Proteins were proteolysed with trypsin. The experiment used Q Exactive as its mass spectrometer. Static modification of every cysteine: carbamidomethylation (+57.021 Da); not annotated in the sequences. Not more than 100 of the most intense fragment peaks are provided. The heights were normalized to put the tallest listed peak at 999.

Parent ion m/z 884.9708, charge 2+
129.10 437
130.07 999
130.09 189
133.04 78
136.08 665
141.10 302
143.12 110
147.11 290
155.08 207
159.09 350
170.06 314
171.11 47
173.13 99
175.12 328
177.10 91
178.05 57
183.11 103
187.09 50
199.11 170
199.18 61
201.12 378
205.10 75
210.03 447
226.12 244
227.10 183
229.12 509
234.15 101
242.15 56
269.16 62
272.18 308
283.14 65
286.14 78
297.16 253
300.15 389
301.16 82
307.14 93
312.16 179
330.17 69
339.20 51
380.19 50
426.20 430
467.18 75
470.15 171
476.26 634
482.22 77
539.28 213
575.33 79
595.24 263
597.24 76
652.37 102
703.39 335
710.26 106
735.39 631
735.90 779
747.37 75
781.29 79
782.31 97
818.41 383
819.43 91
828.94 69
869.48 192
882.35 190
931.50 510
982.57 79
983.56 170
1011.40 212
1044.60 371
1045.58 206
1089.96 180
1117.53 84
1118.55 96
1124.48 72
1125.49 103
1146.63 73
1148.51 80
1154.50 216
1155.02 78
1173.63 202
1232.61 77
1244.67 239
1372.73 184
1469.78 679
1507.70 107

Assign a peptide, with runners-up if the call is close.
LWPGAAEIIDQVPFGR
Probability correct: 99%

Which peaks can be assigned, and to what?
  159.09 imm W
  175.12 y1
  226.12 int PGA
  272.18 a2
  297.16 int PGAA
  426.20 int PGAAE
  476.26 y4
  539.28 int PGAAEI
  575.33 y5
  703.39 y6
  735.39 y14^2+
  735.90 y14^2+ isotope
  818.41 y7
  819.43 y15-H2O^2+
  931.50 y8
  1173.63 y10
  1244.67 y11
  1372.73 y13
  1469.78 y14